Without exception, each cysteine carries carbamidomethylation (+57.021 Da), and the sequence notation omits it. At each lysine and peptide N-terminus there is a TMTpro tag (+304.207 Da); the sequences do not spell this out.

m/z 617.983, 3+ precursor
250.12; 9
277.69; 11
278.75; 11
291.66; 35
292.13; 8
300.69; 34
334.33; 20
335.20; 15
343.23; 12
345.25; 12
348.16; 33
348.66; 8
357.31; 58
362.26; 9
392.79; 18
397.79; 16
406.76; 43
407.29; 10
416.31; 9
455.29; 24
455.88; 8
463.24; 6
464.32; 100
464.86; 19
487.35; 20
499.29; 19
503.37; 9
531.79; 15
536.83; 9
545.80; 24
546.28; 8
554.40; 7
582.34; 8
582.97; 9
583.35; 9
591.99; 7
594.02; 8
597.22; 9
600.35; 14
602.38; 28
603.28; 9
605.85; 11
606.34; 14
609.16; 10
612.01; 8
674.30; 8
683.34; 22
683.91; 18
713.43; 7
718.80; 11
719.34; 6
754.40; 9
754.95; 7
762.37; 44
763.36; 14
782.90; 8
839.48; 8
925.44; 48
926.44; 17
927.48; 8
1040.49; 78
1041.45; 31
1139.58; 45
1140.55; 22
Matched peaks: y3 345.25 | y4 416.31 | y5 487.35 | y6 602.38 | y7 762.37 | y8 925.44 | y8^2 463.24 | y9 1040.49 | y10 1139.58 | b1 362.26 | b2 499.29 | b2^2 250.12 | b3 600.35 | b3^2 300.69 | b4 713.43 | b4^2 357.31 | b5^2 406.76 | b6^2 464.32 | b7^2 545.80 | b9^2 683.34 | b10^2 718.80 | b11^2 754.40 | b12^2 782.90 | b13^2 839.48 | b3-H2O 582.34 | b7-H2O^2 536.83 | b9-H2O^2 674.30 | a1 334.33 | precursor-H2O^3 612.01 | y6+i 603.28 | y7+i 763.36 | y8+i 926.44 | y9+i 1041.45 | y10+i 1140.55
Sequence: GHTLVDYCDAAGIR (confidence 0.99)
Intensity explained: 68%; Protein: Oxidoreductase (KY5_4724, A0A291QDQ1); Residues the ladder does not order: none

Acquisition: Species of origin: Streptomyces formicae. Experimental condition: material: whole-cell biomass; medium: SFM agar; time: 5 days growth. Cleavage enzyme: trypsin. Acquired on Orbitrap Eclipse with CID. Expect fragment mass errors of up to 0.5 m/z.